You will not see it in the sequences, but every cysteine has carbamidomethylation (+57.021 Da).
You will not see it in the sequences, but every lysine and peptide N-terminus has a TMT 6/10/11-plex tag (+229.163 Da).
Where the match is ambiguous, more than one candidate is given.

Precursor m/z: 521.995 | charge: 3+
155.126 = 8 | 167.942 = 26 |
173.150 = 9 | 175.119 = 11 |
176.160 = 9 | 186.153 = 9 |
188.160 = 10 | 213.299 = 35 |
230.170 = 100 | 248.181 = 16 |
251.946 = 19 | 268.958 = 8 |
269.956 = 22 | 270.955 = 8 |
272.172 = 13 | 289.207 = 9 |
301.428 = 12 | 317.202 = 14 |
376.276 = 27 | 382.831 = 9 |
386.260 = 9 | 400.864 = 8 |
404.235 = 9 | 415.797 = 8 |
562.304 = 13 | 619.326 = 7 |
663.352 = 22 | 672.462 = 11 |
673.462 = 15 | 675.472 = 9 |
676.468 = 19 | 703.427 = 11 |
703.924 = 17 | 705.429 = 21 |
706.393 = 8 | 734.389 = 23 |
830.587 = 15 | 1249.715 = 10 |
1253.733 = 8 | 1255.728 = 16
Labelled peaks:
tag ion 230.170
a1 289.207
b1 317.202
y1 376.276
b2 404.235
y3(2+) 415.797
b4 562.304
b5 663.352
a6 706.393
b6 734.389
y3 830.587
Candidates, best first:
1. SSGTTAPKK | 98%
Modified residues: only the fixed ones | Chemical formula: C60[13C]12H125N14[15N]3O20 | Calculated mass: 1562.9600 Da | Explained intensity: 39% | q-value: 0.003 | Organism: Mus musculus | Cleavage: one end was not made by the enzyme

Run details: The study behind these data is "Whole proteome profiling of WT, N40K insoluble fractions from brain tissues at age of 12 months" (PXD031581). Material from Mus musculus was analysed. Insoluble proteome of hippocampus from 12-month-old wild-type and N40K transgenic mice (splicing-related Alzheimer's disease model) was profiled to find protein changes in insoluble fractions. Samples were TMT-multiplexed and fractionated by basic pH reverse-phase chromatography before LC-MS/MS. The sample: run type: fraction series; material: hippocampus; time: 12 months of age; extract: RIPA-insoluble fraction (8 M urea, 2% SDS); tmt mix: wild type and N40K transgenic; fraction: 15. Digestion: trypsin. Precursors were fragmented using HCD; instrument: Q Exactive HF.